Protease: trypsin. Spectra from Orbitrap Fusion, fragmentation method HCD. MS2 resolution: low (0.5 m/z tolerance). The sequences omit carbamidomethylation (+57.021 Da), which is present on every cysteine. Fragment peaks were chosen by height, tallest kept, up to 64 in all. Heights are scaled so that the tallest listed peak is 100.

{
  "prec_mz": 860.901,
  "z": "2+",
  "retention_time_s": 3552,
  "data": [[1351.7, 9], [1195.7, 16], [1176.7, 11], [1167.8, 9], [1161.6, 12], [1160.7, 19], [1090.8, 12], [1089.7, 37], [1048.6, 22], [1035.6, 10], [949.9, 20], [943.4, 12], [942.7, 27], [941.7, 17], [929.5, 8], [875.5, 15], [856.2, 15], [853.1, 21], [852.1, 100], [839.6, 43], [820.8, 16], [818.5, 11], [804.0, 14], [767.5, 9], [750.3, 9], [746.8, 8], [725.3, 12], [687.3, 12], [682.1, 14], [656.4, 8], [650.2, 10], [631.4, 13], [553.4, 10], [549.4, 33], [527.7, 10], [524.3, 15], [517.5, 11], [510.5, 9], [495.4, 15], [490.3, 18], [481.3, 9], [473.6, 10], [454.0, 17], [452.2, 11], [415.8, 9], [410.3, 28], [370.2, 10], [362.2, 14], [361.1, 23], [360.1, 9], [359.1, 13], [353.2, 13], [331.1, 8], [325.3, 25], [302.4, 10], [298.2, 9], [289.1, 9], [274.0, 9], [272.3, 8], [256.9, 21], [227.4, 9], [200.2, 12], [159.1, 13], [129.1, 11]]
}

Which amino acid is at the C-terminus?
R, that is, arginine.

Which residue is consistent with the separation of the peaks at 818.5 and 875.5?
The observed gap, 57.0, agrees with the residue mass of glycine (G), 57.0.

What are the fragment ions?
361.1: y3+ +GER
549.4: y5+ +GM
818.5: y8+ +GIV
875.5: y9+ +G
1035.6: y10+ +C
1195.7: y11+ +C
1351.7: y13+ +GV
200.2: b2+ +QA
370.2: b4+ +GI
631.4: y6-NH3+
353.2: b4-NH3+
410.3: b5-NH3+
943.4: b10-NH3+
852.1: prec-H2O++

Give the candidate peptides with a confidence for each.
1) QAGIGVCCGGIVGMGER, 0.99

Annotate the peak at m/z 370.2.
mz=370.2; ion=b4+; description=the first 4 residues (QAGI), charge 1+

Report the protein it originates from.
Biotin synthase (bioB, A9W8M8), residues 196 to 212.